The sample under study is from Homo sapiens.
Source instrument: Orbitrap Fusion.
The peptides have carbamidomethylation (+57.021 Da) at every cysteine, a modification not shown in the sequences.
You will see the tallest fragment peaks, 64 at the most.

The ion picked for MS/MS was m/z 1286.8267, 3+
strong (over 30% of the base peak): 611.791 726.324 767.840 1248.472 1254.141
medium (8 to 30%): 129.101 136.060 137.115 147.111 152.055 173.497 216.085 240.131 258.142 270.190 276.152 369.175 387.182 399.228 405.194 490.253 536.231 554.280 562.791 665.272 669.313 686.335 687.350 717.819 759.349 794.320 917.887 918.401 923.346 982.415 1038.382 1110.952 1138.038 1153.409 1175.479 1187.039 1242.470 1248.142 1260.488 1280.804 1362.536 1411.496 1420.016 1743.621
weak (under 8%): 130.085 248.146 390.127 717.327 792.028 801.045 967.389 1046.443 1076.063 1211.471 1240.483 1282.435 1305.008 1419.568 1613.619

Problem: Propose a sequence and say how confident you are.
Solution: RLEGTEHRQDNDT[+79.9663]GNEEQEEEEDDEEEMEEK
Match probability: 0.99

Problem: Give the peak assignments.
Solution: 129.101 = y1-H2O, 130.085 = y1-NH3, 147.111 = y1, 258.142 = y2-H2O, 270.190 = b2, 276.152 = y2, 387.182 = y3-H2O, 390.127 = internal-EEM, 399.228 = b3, 405.194 = y3, 490.253 = b8^2, 536.231 = y4, 554.280 = b9^2, 611.791 = b10^2, 665.272 = y5, 669.313 = b6-NH3, 686.335 = b6, 687.350 = b6 M+1, 717.327 = b12-H2O^2, 717.819 = b12-NH3^2, 726.324 = b12^2, 767.840 = b13-H3PO4^2, 794.320 = y6, 917.887 = b16-H3PO4^2, 918.401 = b16-H3PO4^2 M+1, 923.346 = y7, 982.415 = b17-H3PO4^2, 1038.382 = y8, 1046.443 = b18-H3PO4^2, 1110.952 = b19-H3PO4^2, 1153.409 = y9, 1175.479 = b20-H3PO4^2, 1254.141 = precursor-H3PO4^3, 1280.804 = precursor-H2O^3, 1282.435 = y10, 1411.496 = y11, 1419.568 = b24-H3PO4^2

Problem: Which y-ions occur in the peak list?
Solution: y1, y2, y3, y4, y5, y6, y7, y8, y9, y10 and y11.